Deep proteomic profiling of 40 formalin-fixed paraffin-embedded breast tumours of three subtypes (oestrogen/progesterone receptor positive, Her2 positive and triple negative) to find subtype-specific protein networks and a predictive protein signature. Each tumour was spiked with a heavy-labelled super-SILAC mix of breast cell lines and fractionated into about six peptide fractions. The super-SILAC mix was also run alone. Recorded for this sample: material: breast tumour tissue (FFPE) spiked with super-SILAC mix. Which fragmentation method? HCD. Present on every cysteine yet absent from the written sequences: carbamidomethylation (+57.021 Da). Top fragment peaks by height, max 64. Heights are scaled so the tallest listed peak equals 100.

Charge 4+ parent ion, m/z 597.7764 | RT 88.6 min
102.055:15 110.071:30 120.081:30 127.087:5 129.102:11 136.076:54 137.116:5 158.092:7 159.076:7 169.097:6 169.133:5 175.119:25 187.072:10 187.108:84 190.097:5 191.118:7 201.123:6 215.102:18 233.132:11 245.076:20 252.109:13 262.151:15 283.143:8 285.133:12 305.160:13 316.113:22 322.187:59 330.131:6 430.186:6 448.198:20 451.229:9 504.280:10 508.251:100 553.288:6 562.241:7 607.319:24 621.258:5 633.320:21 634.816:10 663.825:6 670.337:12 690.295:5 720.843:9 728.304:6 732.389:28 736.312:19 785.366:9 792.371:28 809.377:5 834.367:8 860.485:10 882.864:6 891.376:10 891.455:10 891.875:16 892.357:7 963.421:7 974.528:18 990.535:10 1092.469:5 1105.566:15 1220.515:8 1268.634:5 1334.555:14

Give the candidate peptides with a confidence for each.
1) YFHNQEENVRFDSDVGEFR, probability 99%

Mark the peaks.
175.119 -> y1, 322.187 -> y2, 451.229 -> y3, 508.251 -> y4, 607.319 -> y5, 809.377 -> y7, 663.825 -> y11 2+, 720.843 -> y12 2+, 785.366 -> y13 2+, 448.198 -> b3, 562.241 -> b4, 690.295 -> b5, 891.376 -> b14 2+, 158.092 -> y1-NH3, 305.160 -> y2-NH3, 430.186 -> b3-H2O, 882.864 -> b14-NH3 2+, 283.143 -> a2, 159.076 -> GE-CO internal, 187.072 -> GE internal, 187.108 -> DV-CO internal, 215.102 -> DV internal, 252.109 -> HN internal, 285.133 -> FH internal, 102.055 -> immonium E, 110.071 -> immonium H, 120.081 -> immonium F, 136.076 -> immonium Y, 891.875 -> b14 2+ iso1

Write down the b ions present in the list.
b3, b4, b5 and b14.

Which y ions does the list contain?
y1, y2, y3, y4, y5, y7, y11, y12 and y13.

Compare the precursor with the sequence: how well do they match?
Compared with the calculated m/z (597.7714), the error amounts to +8.3 ppm.

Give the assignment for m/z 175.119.
Identity of m/z 175.119: y1 - the last residue (R), charge 1+.